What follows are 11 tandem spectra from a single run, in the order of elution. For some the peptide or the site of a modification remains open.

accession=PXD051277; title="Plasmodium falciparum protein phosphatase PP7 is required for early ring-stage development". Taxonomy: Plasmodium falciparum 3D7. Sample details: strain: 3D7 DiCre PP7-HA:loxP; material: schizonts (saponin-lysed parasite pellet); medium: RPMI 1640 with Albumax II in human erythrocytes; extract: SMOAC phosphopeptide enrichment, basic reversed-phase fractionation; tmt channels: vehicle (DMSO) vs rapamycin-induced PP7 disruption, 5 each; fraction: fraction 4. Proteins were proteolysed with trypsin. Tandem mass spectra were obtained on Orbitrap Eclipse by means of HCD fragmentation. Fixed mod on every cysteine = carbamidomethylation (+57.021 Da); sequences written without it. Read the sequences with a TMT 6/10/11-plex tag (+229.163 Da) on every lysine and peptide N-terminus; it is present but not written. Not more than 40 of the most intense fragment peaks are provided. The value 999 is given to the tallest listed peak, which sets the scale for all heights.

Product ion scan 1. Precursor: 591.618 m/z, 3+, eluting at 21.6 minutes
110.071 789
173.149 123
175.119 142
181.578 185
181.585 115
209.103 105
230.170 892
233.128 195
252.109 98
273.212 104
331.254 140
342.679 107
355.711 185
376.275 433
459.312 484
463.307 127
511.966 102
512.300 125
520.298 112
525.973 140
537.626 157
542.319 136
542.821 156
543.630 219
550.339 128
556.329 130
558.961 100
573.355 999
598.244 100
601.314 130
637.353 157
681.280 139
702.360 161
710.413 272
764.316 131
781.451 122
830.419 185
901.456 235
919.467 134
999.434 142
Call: S[Phospho]SNTTQAHNM[Oxidation]K (likely, 65%); or SS[Phospho]NTTQAHNM[Oxidation]K (long shot, 30%)
The fragments leave the site open.
Fragment annotation, assuming the first: imm(H) = 110.071, cleaved tag = 230.170, y1 = 376.275, y2-CH4SO = 459.312, parent-H3PO4(3+) = 558.961, y3-CH4SO = 573.355, b3 = 598.244, b4-H3PO4 = 601.314, y3 = 637.353, b4-H2O = 681.280, b5-H3PO4 = 702.360, y4-CH4SO = 710.413, y5-CH4SO = 781.451, b6-H3PO4 = 830.419, b7-H3PO4 = 901.456, b7 = 999.434

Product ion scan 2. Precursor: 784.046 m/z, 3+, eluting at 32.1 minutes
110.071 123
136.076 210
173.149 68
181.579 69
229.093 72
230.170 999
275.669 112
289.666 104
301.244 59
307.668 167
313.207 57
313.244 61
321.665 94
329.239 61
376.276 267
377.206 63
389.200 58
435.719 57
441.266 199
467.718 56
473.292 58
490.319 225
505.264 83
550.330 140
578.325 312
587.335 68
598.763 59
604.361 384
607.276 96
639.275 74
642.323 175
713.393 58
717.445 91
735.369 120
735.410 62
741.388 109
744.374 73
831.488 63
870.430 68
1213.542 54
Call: M[Oxidation]QHYENNDQNNINNK (near certain, 99%)
Fragment annotation: imm(H) = 110.071, imm(Y) = 136.076, cleaved tag = 230.170, b3(2+) = 321.665, y1 = 376.276, b1 = 377.206, b2-CH4SO = 441.266, b5(2+) = 467.718, y2-NH3 = 473.292, y2 = 490.319, b2 = 505.264, b3-CH4SO = 578.325, y3-NH3 = 587.335, y3 = 604.361, b8(2+) = 639.275, b3 = 642.323, y4 = 717.445, b4-CH4SO = 741.388, y5 = 831.488, b5-CH4SO = 870.430, b8-CH4SO = 1213.542

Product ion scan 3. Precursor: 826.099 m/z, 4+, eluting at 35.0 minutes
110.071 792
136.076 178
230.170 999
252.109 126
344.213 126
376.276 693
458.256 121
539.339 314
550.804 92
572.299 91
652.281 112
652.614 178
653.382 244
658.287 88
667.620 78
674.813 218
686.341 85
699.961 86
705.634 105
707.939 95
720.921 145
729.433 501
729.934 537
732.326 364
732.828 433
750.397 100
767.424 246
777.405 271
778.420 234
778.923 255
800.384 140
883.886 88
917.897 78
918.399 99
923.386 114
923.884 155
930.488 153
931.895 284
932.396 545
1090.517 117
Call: NNNNNYRNDDSES[Phospho]NHNCYNNYK (toss-up, 60%); or NNNNNYRNDDS[Phospho]ESNHNCYNNYK (toss-up, 40%)
The fragments leave the site open.
Fragment annotation, assuming the first: imm(H) = 110.071, imm(Y) = 136.076, cleaved tag = 230.170, int(NH) = 252.109, b1 = 344.213, y1 = 376.276, b2 = 458.256, y2 = 539.339, b3 = 572.299, y3 = 653.382, b9(2+) = 674.813, b4 = 686.341, b10(2+) = 732.326, b10(2+) iso1 = 732.828, y4-NH3 = 750.397, y4 = 767.424, b5 = 800.384, y5 = 930.488, b14-H3PO4(2+) = 931.895, b14-H3PO4(2+) iso1 = 932.396, y6 = 1090.517

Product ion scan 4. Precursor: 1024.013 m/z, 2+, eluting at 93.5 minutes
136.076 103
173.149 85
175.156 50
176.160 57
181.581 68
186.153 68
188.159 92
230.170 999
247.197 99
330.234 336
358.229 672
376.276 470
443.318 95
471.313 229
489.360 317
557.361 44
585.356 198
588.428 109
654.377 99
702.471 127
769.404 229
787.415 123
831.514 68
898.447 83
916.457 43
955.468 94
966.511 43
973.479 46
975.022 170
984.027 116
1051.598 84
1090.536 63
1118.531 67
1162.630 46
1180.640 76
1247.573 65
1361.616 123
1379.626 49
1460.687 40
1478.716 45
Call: QLNS[Phospho]DEGYENVLK (near certain, 99%)
Fragment annotation: imm(Y) = 136.076, cleaved tag = 230.170, a1 = 330.234, b1 = 358.229, y1 = 376.276, a2 = 443.318, b2 = 471.313, y2 = 489.360, a3 = 557.361, b3 = 585.356, y3 = 588.428, b4-H3PO4 = 654.377, y4 = 702.471, b5-H3PO4 = 769.404, y5 = 831.514, b6-H3PO4 = 898.447, b7-H3PO4 = 955.468, parent-H3PO4(2+) = 975.022, y7 = 1051.598, b8-H3PO4 = 1118.531, y8-H2O = 1162.630, y8 = 1180.640, b9-H3PO4 = 1247.573, b10-H3PO4 = 1361.616, b11-H3PO4 = 1460.687

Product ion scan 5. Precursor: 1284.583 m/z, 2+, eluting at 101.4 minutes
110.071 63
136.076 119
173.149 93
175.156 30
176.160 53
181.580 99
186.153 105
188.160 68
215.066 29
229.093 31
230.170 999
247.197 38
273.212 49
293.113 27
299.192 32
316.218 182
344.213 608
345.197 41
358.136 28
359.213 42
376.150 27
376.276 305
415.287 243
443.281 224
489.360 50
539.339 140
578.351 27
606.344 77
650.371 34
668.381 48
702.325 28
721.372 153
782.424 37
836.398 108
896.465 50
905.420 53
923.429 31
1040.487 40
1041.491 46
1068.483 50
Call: NVYDDSYY[Phospho]ETINNEYK (toss-up, 40%); or NVYDDSYYET[Phospho]INNEYK (long shot, 35%); or NVYDDS[Phospho]YYETINNEYK (long shot, 15%)
The fragments leave the site open.
Fragment annotation, assuming the first: imm(Y) = 136.076, int(NN) = 229.093, cleaved tag = 230.170, int(EY) = 293.113, a1 = 316.218, b1 = 344.213, int(NNE) = 358.136, y1 = 376.276, a2 = 415.287, b2 = 443.281, y2 = 539.339, a3 = 578.351, b3 = 606.344, y3-H2O = 650.371, y3 = 668.381, b4 = 721.372, y4 = 782.424, b5 = 836.398, y5 = 896.465, b6-H2O = 905.420, b6 = 923.429, b7-H2O = 1068.483

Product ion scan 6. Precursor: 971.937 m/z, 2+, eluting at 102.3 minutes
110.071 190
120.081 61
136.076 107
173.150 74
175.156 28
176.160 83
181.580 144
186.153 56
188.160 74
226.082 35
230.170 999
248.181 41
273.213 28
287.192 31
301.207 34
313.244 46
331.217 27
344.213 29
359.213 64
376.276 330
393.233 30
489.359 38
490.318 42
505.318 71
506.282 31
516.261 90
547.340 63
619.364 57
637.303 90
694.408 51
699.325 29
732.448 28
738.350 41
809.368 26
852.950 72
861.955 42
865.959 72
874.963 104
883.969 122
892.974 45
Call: GGGDS[Phospho]NTS[Phospho]ALFGNK (toss-up, 50%); or GGGDS[Phospho]NT[Phospho]SALFGNK (long shot, 30%); or GGGDSNT[Phospho]S[Phospho]ALFGNK (long shot, 15%)
The fragments leave the site open.
Fragment annotation, assuming the first: imm(F) = 120.081, cleaved tag = 230.170, b1 = 287.192, b2 = 344.213, y1 = 376.276, y2 = 490.318, b4 = 516.261, y3 = 547.340, y4 = 694.408, b6-H3PO4 = 699.325

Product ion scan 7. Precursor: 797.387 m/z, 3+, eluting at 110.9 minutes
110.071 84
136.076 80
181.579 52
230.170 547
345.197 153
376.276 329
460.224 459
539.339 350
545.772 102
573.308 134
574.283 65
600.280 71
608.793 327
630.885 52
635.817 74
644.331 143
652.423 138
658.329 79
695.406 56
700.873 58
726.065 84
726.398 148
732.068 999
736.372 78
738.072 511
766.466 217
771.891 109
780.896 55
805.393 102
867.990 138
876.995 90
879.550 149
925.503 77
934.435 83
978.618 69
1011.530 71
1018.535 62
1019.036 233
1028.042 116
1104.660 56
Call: DDLYS[Phospho]ERGS[Phospho]VLNIYK (near certain, 99%)
Fragment annotation: imm(Y) = 136.076, cleaved tag = 230.170, b1 = 345.197, y1 = 376.276, b2 = 460.224, y2 = 539.339, b7-H3PO4(2+) = 545.772, b3 = 573.308, b8-H3PO4(2+) = 574.283, y9-H3PO4(2+) = 630.885, y3 = 652.423, y10-H3PO4(2+) = 695.406, b4 = 736.372, y4 = 766.466, b5-H3PO4 = 805.393, y5 = 879.550, b6-H3PO4 = 934.435, y6 = 978.618, y8-H3PO4 = 1104.660

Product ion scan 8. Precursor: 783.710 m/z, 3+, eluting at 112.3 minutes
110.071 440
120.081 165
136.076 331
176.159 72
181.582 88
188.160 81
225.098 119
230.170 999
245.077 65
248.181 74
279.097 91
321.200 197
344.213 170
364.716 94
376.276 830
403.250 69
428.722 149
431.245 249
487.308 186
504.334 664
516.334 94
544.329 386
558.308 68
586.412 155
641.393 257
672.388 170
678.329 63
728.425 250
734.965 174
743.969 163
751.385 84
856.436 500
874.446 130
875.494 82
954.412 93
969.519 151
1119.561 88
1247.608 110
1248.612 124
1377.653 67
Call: NSLQS[Phospho]DIYDEFSHQK (near certain, 99%)
Fragment annotation: imm(H) = 110.071, imm(F) = 120.081, imm(Y) = 136.076, int(SH) = 225.098, cleaved tag = 230.170, int(DE) = 245.077, int(YD) = 279.097, y3(2+) = 321.200, b1 = 344.213, y4(2+) = 364.716, y1 = 376.276, a2 = 403.250, b2 = 431.245, y2-NH3 = 487.308, y2 = 504.334, a3 = 516.334, b3 = 544.329, y3 = 641.393, b4 = 672.388, y4 = 728.425, b6-H3PO4 = 856.436, y5 = 875.494, b6 = 954.412, b7-H3PO4 = 969.519, y7 = 1119.561, b9-H3PO4 = 1247.608, b9-H3PO4 iso1 = 1248.612

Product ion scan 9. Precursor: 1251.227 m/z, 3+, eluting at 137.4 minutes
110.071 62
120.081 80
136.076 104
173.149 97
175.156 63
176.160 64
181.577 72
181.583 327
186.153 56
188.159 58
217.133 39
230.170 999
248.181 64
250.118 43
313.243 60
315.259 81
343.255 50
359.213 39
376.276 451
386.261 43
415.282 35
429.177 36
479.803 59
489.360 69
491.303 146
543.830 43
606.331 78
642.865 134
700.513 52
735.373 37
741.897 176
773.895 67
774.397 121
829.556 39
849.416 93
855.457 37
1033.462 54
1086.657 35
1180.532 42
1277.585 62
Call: IKEEQM[Oxidation]DM[Oxidation]DINYFDNPFS[Phospho]DNEDDK (near certain, 99%)
Fragment annotation: imm(F) = 120.081, imm(Y) = 136.076, cleaved tag = 230.170, a1 = 315.259, b1 = 343.255, y1 = 376.276, b3(2+) = 415.282, b4(2+) = 479.803, y2 = 491.303, b5(2+) = 543.830, y3 = 606.331, b2 = 700.513, y4 = 735.373, b3 = 829.556, y5 = 849.416, y7-H3PO4 = 1033.462, b5 = 1086.657, y8-H3PO4 = 1180.532, y9-H3PO4 = 1277.585

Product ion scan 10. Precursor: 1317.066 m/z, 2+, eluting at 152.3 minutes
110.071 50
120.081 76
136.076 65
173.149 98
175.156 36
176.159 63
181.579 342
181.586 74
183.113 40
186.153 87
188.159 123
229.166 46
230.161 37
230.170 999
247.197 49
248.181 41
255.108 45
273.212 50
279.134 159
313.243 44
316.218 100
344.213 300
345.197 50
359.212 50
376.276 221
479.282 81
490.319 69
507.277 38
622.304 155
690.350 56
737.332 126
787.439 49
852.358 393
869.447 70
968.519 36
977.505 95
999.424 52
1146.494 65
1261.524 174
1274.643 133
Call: NYDDDFFDLS[Phospho]DRDQSIVPY (very likely, 90%); or NYDDDFFDLSDRDQS[Phospho]IVPY (long shot, 5%)
The fragments leave the site open.
Fragment annotation, assuming the first: imm(F) = 120.081, imm(Y) = 136.076, cleaved tag = 230.170, y2 = 279.134, a1 = 316.218, b1 = 344.213, a2 = 479.282, b2 = 507.277, b3 = 622.304, b4 = 737.332, b5 = 852.358, y8 = 977.505, b6 = 999.424, b7 = 1146.494, b8 = 1261.524, y11-H3PO4 = 1274.643

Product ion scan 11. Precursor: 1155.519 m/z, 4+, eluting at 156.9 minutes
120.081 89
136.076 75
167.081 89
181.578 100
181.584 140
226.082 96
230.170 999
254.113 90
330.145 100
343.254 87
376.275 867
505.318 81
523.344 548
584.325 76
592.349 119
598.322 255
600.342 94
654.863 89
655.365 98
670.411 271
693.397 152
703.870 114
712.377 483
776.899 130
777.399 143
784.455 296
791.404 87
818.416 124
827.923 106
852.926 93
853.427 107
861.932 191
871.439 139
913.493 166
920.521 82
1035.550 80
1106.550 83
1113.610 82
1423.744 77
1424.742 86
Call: LNRNTHTELDET[Phospho]SIQNNLDS[Phospho]PYDDDSESLENFFK (toss-up, 50%); or LNRNTHTELDETS[Phospho]IQNNLDS[Phospho]PYDDDSESLENFFK (long shot, 10%); or LNRNTHTELDET[Phospho]SIQNNLDSPYDDDS[Phospho]ESLENFFK (long shot, 10%); or LNRNTHTELDET[Phospho]SIQNNLDSPY[Phospho]DDDSESLENFFK (long shot, 5%)
The fragments leave the site open.
Fragment annotation, assuming the first: imm(F) = 120.081, imm(Y) = 136.076, cleaved tag = 230.170, b1 = 343.254, y1 = 376.275, y2 = 523.344, b8(2+) = 598.322, b9(2+) = 654.863, b9(2+) iso1 = 655.365, y3 = 670.411, b10-NH3(2+) = 703.870, b10(2+) = 712.377, b11(2+) = 776.899, b11(2+) iso1 = 777.399, y4 = 784.455, b12-H3PO4(2+) = 818.416, b13-H3PO4(2+) = 861.932, y5 = 913.493, y7 = 1113.610, b10 = 1423.744, b10 iso1 = 1424.742